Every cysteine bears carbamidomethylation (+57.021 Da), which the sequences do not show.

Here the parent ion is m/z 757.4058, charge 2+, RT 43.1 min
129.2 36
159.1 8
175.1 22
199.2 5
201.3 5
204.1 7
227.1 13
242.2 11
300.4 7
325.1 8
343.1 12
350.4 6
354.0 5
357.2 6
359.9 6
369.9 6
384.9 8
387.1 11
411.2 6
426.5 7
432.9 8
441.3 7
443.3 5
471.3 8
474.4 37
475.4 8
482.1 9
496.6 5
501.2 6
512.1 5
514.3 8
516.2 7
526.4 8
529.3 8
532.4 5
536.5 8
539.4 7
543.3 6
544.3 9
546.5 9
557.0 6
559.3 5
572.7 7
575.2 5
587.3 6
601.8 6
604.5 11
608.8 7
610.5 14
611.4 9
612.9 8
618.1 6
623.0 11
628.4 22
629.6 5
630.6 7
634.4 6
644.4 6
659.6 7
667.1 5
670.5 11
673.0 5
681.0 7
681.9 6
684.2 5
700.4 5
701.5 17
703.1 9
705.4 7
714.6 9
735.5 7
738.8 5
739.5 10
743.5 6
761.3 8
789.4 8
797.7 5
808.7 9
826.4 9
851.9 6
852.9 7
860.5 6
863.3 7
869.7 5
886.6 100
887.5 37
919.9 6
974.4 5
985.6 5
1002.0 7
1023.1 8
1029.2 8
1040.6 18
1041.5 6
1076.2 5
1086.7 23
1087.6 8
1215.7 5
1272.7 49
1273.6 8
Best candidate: LKGETVPMAIPSDR
Estimated confidence: 99%
Elemental formula: C65H112N18O21S
Share of listed intensity explained: 42%
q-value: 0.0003
Source protein: Septum site-determining protein MinD (minD, A0A1S1P9K6)
Residues: 245-258
Observed mass: 1512.797 Da
Order taken from the database: L1-K2, M8-A9, P11-S12
Ion assignments: 175.1 y1; 242.2 b2; 411.2 b4-NH3; 474.4 y4; 475.4 y4 iso1; 529.3 b5; 587.3 y5; 610.5 b6-H2O; 612.9 b12++; 628.4 b6; 629.6 b6 iso1; 670.5 b13++; 789.4 y7; 886.6 y8; 887.5 y8 iso1; 985.6 y9; 1040.6 b10; 1041.5 b10 iso1; 1086.7 y10; 1087.6 y10 iso1; 1215.7 y11; 1272.7 y12; 1273.6 y12 iso1

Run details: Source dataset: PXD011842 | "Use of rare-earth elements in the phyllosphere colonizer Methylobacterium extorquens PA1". Sample from Methylorubrum extorquens PA1. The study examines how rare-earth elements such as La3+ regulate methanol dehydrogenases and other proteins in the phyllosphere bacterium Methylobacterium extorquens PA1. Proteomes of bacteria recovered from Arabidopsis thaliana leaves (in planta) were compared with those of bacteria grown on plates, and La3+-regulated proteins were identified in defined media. Conditions of this sample: strain: PA1; material: bacterial cells. Digestion was done with trypsin. The mass spectrometer used was Orbitrap Fusion, with HCD as the fragmentation method. The fragment scans are low resolution (about ±0.5 m/z).